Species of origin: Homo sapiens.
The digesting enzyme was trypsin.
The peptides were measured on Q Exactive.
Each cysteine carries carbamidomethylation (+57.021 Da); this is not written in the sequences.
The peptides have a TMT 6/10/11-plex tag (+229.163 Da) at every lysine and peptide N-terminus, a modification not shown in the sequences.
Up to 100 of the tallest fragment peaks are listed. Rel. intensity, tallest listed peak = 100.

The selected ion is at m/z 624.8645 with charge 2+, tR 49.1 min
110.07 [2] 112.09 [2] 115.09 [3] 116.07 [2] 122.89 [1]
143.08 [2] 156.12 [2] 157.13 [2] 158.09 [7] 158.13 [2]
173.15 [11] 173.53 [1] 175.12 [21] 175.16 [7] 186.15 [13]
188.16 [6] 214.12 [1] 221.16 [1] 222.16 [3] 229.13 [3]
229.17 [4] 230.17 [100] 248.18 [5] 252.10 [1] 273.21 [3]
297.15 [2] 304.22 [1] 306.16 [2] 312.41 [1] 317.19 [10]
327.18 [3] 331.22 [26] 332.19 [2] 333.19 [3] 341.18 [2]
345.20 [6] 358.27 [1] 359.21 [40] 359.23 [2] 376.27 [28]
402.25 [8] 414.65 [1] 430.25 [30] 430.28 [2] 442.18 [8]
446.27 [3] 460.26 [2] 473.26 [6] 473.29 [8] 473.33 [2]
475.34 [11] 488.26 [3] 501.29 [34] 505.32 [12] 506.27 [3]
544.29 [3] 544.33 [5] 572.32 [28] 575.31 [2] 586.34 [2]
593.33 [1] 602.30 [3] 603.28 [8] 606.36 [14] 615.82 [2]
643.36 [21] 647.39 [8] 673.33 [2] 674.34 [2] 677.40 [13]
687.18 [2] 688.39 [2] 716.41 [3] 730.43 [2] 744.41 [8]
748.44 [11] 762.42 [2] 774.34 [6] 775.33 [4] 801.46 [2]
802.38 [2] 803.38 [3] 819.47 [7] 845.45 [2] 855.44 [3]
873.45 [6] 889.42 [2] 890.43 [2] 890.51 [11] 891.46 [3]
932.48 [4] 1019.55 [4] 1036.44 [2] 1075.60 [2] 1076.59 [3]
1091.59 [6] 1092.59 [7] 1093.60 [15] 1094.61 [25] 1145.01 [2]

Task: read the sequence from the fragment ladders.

The precursor m/z of 624.8645 at charge 2+ translates to a neutral mass of 1247.714 Da.

Stepping through the y ions from the C-terminus, beginning from water plus a proton (19.018):
y1 376.27: +357.25 = K(+229.16)
y2 505.32: +129.05 = a mass that would fit E
y3 606.36: +101.04 = T
y4 677.40: +71.04 = A
y5 748.44: +71.04 = A
y6 819.47: +71.03 = A
y7 890.51: +71.04 = A
From the last y ion up to MH+: 358.21 = E with the terminal +229.16

b series | from N-terminus | start H+ (1.007):
b1 359.21: +358.20 = E with the terminal +229.16
b2 430.25: +71.04 = A
b3 501.29: +71.04 = A
b4 572.32: +71.03 = A
b5 643.36: +71.04 = A
b6 744.41: +101.05 = T
b7 873.45: +129.04 = a mass that would fit E
Interval from the last b ion to the full peptide (MH+ less H2O): 357.26 = K(+229.16)

Combined: EAAAAT[gap 129.04]K. These steps give only the mass of each gap.

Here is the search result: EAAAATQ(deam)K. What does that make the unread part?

Gap 129.04 -> Q(deam) (129.043)
Calculated mass 1247.713 Da; observed 1247.714 Da.

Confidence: very high
Peak labels: 376.27: y1, 505.32: y2, 606.36: y3, 677.40: y4, 748.44: y5, 819.47: y6, 890.51: y7, 359.21: b1, 430.25: b2, 501.29: b3, 572.32: b4, 643.36: b5, 744.41: b6, 873.45: b7, 358.27: y1-H2O, 730.43: y5-H2O, 801.46: y6-H2O, 855.44: b7-H2O, 331.22: a1, 402.25: a2, 473.29: a3, 544.33: a4, 716.41: a6, 115.09: int(AA-CO), 143.08: int(AA), 214.12: int(AAA), 230.17: whole tag